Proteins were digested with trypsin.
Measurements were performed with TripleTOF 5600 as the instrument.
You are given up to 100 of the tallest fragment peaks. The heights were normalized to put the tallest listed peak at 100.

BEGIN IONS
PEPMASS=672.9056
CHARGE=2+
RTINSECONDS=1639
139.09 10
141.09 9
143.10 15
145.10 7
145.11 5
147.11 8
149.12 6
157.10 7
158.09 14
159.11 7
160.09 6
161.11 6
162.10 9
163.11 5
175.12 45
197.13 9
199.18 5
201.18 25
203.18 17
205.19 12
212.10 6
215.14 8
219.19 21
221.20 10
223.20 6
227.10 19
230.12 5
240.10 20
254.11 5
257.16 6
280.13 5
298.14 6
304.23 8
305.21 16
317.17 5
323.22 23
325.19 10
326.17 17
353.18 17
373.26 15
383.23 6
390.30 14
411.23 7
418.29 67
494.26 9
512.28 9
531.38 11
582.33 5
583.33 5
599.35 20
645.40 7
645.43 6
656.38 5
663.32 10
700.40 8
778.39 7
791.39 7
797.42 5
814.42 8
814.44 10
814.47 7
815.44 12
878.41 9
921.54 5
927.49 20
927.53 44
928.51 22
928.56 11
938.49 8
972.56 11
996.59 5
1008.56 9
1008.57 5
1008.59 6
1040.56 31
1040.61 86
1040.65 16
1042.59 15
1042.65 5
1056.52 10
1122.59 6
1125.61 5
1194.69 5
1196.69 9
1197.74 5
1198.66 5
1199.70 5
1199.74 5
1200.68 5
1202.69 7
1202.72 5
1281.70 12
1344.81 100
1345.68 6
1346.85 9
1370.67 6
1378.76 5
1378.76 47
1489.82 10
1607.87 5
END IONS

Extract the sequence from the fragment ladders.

Since the precursor at m/z 672.9056 has charge 2+, its neutral mass is 1343.797 Da.

The y ions, taken from the C-terminus, build up from water plus a proton (19.018):
y1 175.12: +156.10 = R
y3 373.26: +198.14 = a mass that would fit V + V
y5 599.35: +226.09 = a gap that fits E + P (order open)
y6 700.40: +101.05 = T
y7 814.44: +114.04 = N
y8 927.53: +113.09 = L/I
The gap from the last y ion to the whole peptide (MH+) is 417.27, which corresponds to L/I with the terminal +304.21

b-ion ladder, read starting at the N-terminus, from a single proton (1.007):
b1 418.29: +417.28 = L/I with the terminal +304.21
b2 531.38: +113.09 = L/I
b3 645.43: +114.05 = N
b ion 972.56: +327.13 = a gap of unknown composition
From: last b ion; to: whole peptide (MH+ - H2O); difference: 354.23 = a gap of unknown composition

These steps get as far as (+304.21)-LLNT(226.09 Da)(198.14 Da)R, leaving the gaps open. L stands for leucine or isoleucine, which have the same mass.

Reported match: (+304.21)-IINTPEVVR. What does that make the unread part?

PE weighs 226.095, for the gap of 226.09.
VV weighs 198.137, for the gap of 198.14.
Its calculated mass is 1343.808 Da, and the precursor gives 1343.797.

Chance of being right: 99%
Peaks accounted for:
y1 175.12
y2-17 257.16
whole tag 305.21
internal PEV 326.17
y3 373.26
a1 390.30
b1 418.29
b2 531.38
y5-17 582.33
y5 599.35
b3 645.43
y6 700.40
y7-17 797.42
y7 814.44
y8 927.53
b6 972.56
precursor 1344.81